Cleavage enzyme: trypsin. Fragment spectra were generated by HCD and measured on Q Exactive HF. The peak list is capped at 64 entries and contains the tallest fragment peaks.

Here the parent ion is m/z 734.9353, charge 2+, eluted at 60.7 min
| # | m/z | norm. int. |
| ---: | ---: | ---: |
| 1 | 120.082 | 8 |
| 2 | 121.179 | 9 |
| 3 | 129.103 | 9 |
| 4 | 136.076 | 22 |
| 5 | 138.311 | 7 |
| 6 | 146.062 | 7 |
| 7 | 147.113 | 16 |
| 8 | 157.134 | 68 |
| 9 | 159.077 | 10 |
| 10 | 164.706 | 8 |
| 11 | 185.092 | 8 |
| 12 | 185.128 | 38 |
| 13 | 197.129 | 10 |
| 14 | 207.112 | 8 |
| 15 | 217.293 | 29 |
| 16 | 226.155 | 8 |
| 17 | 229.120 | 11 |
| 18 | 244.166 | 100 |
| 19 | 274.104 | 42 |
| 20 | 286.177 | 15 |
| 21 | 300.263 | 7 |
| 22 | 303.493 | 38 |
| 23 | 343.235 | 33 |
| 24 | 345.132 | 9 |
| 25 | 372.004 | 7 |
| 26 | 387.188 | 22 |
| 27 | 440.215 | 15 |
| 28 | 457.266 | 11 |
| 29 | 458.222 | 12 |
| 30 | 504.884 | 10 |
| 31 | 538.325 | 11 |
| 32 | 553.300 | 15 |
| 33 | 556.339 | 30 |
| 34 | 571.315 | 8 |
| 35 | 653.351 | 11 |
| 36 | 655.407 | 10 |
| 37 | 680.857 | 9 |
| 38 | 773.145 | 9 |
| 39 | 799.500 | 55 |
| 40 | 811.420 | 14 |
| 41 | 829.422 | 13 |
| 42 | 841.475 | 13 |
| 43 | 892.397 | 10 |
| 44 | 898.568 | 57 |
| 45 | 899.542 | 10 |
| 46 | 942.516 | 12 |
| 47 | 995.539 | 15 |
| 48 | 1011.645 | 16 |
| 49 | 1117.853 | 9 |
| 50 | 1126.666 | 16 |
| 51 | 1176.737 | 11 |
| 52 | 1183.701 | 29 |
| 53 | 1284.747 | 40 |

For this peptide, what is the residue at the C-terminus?
Lysine, symbol K.

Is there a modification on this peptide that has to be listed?
No, none to report.

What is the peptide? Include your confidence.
{"ALTGDLVETLIVPK": 0.99}

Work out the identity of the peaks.
129.103: y1-H2O, 147.113: y1, 157.134: a2, 159.077: int TG, 185.128: b2, 197.129: int VP, 226.155: y2-H2O, 229.120: int DL, 244.166: y2, 274.104: int TGD, 286.177: b3, 343.235: y3, 387.188: int LTGD, 440.215: b5-H2O, 457.266: int ETLI, 458.222: b5, 553.300: b6-H2O, 571.315: b6, 799.500: y7, 898.568: y8, 995.539: b10-H2O, 1011.645: y9, 1126.666: y10, 1183.701: y11, 1284.747: y12

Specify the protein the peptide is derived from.
RE64534p (Dmel\CG10208, Q9VCH7), residues 55 to 68.